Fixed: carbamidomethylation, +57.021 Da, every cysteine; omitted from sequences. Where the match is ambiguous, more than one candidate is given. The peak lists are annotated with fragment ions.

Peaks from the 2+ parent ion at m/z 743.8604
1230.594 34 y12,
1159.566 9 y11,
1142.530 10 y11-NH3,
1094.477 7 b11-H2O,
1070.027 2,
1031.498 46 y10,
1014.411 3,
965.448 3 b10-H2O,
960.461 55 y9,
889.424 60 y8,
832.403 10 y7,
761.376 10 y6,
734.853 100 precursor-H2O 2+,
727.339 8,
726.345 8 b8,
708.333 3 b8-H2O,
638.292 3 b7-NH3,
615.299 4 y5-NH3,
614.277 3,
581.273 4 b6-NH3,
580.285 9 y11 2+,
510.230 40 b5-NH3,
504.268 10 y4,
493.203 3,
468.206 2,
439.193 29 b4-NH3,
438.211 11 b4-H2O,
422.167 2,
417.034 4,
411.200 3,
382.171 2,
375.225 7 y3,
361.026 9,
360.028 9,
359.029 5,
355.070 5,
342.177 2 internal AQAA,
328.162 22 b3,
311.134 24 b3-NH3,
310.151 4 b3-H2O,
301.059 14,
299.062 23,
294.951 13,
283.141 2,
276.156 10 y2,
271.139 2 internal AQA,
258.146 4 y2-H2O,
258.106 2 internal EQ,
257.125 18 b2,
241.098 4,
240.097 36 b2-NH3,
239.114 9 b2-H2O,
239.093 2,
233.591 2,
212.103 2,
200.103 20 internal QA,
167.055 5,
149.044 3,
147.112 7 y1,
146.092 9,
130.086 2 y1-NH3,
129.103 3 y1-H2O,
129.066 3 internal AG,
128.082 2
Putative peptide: QQAQAAGAEQEVEK (prob. 99%)
Modifications: none
Elemental formula: C60H99N19O25
Monoisotopic mass: 1485.7059 Da
Cleavages seen: 11 of 13
From protein: Flap endonuclease 1 (FEN1, P39748)
Species: Homo sapiens
Neutral mass: 1485.706 Da
Order not fixed by the main ion series: E9-Q10

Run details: Taxon: Homo sapiens. Fragmentation | HCD.